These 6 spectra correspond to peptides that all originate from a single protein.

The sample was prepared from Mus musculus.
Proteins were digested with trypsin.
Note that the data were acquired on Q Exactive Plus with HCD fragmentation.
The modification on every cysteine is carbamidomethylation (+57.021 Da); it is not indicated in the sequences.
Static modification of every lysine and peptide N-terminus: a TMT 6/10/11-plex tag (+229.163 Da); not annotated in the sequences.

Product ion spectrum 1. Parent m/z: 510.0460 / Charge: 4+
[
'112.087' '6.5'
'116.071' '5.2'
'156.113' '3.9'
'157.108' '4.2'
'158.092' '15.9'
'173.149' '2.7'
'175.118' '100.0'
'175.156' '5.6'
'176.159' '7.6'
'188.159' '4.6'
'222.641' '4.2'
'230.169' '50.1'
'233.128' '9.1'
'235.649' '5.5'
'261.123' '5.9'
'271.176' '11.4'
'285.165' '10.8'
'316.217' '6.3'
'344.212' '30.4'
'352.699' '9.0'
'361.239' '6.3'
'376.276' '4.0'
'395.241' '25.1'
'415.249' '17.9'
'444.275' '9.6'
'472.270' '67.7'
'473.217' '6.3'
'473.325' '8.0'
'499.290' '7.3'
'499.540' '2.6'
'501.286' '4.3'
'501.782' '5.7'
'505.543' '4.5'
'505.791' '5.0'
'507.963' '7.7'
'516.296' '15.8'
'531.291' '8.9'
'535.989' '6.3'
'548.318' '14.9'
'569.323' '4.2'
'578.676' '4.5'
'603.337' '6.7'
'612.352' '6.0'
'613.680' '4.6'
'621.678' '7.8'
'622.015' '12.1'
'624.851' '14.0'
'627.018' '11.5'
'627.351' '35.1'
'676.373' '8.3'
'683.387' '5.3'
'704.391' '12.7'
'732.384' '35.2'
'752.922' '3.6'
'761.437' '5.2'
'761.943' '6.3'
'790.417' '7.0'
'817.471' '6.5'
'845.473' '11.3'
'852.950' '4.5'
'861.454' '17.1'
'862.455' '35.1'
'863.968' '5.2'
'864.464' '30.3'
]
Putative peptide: NATPYKDKQER (confidence 0.99)
Fragment matches: {"175.118": "y1", "395.241": "y4^2", "761.437": "y8^2", "507.963": "y8^3", "344.212": "b1", "415.249": "b2", "516.296": "b3", "624.851": "b7^2", "535.989": "b8^3", "578.676": "b9^3", "157.108": "y1-18", "158.092": "y1-17", "752.922": "y8-17^2", "316.217": "a1", "505.543": "parent-18^4", "505.791": "parent-17^4", "112.087": "imm. R-17", "230.169": "intact tag", "761.943": "y8^2 13C"}

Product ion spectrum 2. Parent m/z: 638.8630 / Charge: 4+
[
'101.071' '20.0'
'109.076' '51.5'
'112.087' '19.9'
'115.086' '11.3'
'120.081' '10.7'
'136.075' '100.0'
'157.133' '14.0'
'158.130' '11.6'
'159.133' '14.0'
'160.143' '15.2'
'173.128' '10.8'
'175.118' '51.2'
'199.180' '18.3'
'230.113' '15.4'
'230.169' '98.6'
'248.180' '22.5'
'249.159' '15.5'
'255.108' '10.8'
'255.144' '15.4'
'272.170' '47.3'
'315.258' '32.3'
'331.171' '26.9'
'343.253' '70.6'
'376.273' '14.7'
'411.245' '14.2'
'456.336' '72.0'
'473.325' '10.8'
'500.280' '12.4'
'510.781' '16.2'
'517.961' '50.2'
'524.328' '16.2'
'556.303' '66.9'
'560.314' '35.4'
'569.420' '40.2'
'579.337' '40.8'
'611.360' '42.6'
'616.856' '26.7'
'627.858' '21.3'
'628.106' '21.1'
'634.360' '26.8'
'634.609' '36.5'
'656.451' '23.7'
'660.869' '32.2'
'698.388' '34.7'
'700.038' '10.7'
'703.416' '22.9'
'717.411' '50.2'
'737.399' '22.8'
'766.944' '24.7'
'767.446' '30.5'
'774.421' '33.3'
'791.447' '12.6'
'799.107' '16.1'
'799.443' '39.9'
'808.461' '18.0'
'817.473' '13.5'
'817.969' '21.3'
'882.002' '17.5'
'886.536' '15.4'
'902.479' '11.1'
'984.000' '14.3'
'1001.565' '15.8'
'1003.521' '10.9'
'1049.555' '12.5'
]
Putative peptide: IILSTEDRYIVTQYSLRPR (confidence 0.99)
Fragment matches: {"175.118": "y1", "272.170": "y2", "791.447": "y6", "510.781": "y8^2", "560.314": "y9^2", "616.856": "y10^2", "698.388": "y11^2", "517.961": "y12^3", "556.303": "y13^3", "737.399": "y18^3", "343.253": "b1", "456.336": "b2", "569.420": "b3", "656.451": "b4", "886.536": "b6", "1001.565": "b7", "579.337": "b8^2", "660.869": "b9^2", "717.411": "b10^2", "766.944": "b11^2", "817.473": "b12^2", "255.144": "y2-17", "411.245": "y3-17", "524.328": "y4-17", "611.360": "y5-17", "774.421": "y6-17", "902.479": "y7-17", "1003.521": "y8-17", "984.000": "y16-17^2", "808.461": "b12-18^2", "315.258": "a1", "634.360": "parent-18^4", "634.609": "parent-17^4", "230.113": "int TQ", "101.071": "imm. Q", "112.087": "imm. R-17", "136.075": "imm. Y", "230.169": "intact tag", "767.446": "b11^2 13C", "817.969": "b12^2 13C"}

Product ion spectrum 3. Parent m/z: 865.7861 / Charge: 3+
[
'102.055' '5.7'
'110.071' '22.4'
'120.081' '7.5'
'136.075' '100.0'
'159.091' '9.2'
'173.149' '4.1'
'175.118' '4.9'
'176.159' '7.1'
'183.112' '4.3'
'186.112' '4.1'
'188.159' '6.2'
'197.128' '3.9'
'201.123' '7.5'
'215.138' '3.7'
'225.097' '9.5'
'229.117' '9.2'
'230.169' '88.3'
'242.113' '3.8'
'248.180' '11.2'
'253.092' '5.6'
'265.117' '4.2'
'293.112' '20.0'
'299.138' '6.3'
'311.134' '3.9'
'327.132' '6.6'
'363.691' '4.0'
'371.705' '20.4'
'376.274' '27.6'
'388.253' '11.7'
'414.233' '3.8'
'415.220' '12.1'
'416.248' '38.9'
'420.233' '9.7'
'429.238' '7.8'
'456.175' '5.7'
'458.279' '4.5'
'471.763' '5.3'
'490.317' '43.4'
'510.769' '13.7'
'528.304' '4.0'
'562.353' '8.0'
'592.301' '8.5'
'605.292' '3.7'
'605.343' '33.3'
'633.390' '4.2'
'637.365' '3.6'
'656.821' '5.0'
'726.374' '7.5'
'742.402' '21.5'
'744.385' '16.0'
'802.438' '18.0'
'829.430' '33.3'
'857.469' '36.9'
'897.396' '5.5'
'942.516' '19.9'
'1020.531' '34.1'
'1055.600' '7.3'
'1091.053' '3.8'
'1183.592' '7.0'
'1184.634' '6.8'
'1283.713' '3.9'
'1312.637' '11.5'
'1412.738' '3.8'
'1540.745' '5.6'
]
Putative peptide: WPGSSLYYEVEILSHDNK (confidence 0.99)
Fragment matches: {"376.274": "y1", "490.317": "y2", "605.343": "y3", "742.402": "y4", "371.705": "y4^2", "829.430": "y5", "415.220": "y5^2", "942.516": "y6", "471.763": "y6^2", "1055.600": "y7", "528.304": "y7^2", "1184.634": "y8", "1283.713": "y9", "416.248": "b1", "744.385": "b5", "857.469": "b6", "1020.531": "b7", "1183.592": "b8", "1312.637": "b9", "1540.745": "b11", "726.374": "b5-18", "388.253": "a1", "183.112": "int SL-18", "201.123": "int SL", "225.097": "int SH", "229.117": "int EV", "242.113": "int PGS", "253.092": "int HD", "265.117": "int YE-28", "293.112": "int YE", "299.138": "int YY-28", "327.132": "int YY", "456.175": "int YYE", "605.292": "int PGSSLY", "102.055": "imm. E", "110.071": "imm. H", "136.075": "imm. Y", "159.091": "imm. W", "230.169": "intact tag"}

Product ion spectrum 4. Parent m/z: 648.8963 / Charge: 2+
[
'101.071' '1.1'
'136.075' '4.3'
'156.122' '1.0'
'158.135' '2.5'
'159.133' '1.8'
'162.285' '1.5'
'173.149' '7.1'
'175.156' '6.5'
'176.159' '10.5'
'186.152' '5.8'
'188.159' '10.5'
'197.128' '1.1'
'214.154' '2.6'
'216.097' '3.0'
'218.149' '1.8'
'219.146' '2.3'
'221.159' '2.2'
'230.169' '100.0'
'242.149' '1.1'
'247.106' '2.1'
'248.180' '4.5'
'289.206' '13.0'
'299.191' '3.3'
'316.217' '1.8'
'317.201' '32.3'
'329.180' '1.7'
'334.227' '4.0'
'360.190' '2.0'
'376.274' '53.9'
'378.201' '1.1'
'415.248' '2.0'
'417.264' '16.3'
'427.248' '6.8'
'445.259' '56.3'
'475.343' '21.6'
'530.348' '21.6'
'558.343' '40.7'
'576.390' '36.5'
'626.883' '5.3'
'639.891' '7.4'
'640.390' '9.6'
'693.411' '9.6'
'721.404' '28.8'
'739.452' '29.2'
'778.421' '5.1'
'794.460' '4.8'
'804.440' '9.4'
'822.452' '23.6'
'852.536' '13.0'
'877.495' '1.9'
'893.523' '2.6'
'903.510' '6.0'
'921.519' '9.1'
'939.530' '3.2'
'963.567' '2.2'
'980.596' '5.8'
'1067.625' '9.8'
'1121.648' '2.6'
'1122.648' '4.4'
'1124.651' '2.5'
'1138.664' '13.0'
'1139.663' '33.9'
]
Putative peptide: SQLYTVK (confidence 0.99)
Fragment matches: {"376.274": "y1", "475.343": "y2", "576.390": "y3", "739.452": "y4", "852.536": "y5", "980.596": "y6", "317.201": "b1", "445.259": "b2", "558.343": "b3", "721.404": "b4", "822.452": "b5", "921.519": "b6", "963.567": "y6-17", "427.248": "b2-18", "804.440": "b5-18", "903.510": "b6-18", "289.206": "a1", "417.264": "a2", "530.348": "a3", "693.411": "a4", "794.460": "a5", "893.523": "a6", "639.891": "parent-18^2", "640.390": "parent-17^2", "214.154": "int QL-28", "242.149": "int QL", "360.190": "int LYT-18", "378.201": "int LYT", "101.071": "imm. Q", "136.075": "imm. Y", "230.169": "intact tag"}

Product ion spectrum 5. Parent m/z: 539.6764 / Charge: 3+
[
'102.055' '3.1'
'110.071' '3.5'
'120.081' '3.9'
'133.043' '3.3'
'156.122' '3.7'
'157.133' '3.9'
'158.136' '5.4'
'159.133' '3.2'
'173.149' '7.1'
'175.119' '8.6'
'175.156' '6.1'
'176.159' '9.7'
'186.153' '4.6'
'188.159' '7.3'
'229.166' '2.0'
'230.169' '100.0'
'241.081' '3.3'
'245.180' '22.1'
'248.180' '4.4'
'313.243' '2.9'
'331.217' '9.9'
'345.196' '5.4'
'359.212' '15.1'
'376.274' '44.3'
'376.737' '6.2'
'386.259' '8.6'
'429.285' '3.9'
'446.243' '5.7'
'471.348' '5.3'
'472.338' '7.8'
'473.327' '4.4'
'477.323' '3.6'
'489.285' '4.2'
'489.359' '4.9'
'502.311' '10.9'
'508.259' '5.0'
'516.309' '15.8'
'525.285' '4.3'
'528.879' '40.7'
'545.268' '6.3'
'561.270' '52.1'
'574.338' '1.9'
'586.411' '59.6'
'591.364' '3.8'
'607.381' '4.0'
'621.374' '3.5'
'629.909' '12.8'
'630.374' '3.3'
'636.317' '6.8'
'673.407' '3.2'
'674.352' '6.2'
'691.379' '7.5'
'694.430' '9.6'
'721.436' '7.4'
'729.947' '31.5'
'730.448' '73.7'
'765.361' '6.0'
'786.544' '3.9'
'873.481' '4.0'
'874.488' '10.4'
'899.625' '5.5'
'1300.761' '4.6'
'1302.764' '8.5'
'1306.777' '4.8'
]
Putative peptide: ESDIKPLK (confidence 0.99)
Fragment matches: {"376.274": "y1", "489.359": "y2", "245.180": "y2^2", "586.411": "y3", "472.338": "y4^2", "528.879": "y5^2", "629.909": "y7^2", "359.212": "b1", "446.243": "b2", "561.270": "b3", "674.352": "b4", "516.309": "b5^2", "621.374": "b7^2", "471.348": "y2-18", "331.217": "a1", "673.407": "int SDIK", "102.055": "imm. E", "230.169": "intact tag"}

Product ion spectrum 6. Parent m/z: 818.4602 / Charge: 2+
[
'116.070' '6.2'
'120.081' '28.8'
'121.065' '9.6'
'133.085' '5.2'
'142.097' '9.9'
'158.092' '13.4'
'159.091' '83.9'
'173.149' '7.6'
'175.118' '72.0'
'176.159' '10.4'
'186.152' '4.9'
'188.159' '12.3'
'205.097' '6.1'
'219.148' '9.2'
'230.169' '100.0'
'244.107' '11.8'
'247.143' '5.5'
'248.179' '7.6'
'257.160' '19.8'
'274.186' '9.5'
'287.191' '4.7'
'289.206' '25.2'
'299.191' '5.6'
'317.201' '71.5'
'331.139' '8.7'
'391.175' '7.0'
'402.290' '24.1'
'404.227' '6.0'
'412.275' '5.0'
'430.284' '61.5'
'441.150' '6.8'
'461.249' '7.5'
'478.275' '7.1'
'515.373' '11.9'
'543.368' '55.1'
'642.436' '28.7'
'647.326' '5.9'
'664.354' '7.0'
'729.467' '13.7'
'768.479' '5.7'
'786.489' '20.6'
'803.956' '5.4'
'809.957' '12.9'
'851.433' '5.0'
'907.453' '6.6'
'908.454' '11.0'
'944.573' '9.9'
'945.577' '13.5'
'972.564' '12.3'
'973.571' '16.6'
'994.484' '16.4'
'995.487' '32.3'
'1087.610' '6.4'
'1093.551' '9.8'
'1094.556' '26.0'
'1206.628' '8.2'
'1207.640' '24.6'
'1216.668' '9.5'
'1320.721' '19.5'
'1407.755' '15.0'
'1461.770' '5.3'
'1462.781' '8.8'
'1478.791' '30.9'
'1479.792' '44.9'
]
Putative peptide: SLLVSGWWGFVR (confidence 0.99)
Fragment matches: {"175.118": "y1", "274.186": "y2", "478.275": "y4", "664.354": "y5", "907.453": "y7", "994.484": "y8", "1093.551": "y9", "1206.628": "y10", "317.201": "b1", "430.284": "b2", "543.368": "b3", "642.436": "b4", "729.467": "b5", "786.489": "b6", "972.564": "b7", "158.092": "y1-17", "257.160": "y2-17", "404.227": "y3-17", "461.249": "y4-17", "647.326": "y5-17", "412.275": "b2-18", "768.479": "b6-18", "289.206": "a1", "402.290": "a2", "515.373": "a3", "944.573": "a7", "205.097": "int GF", "219.148": "int FV-28", "244.107": "int GW", "247.143": "int FV", "331.139": "int SGW", "391.175": "int WGF", "120.081": "imm. F", "159.091": "imm. W", "230.169": "intact tag"}

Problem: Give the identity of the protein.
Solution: Delta(14)-sterol reductase LBR (Lbr, Q3U9G9).

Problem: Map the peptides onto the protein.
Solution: WPGSSLYYEVEILSHDNK (16-33), SQLYTVK (34-40), ESDIKPLK (51-58), NATPYKDKQER (152-162), IILSTEDRYIVTQYSLRPR (163-181), SLLVSGWWGFVR (544-555).

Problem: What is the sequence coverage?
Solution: Coverage 12% (75/626 residues).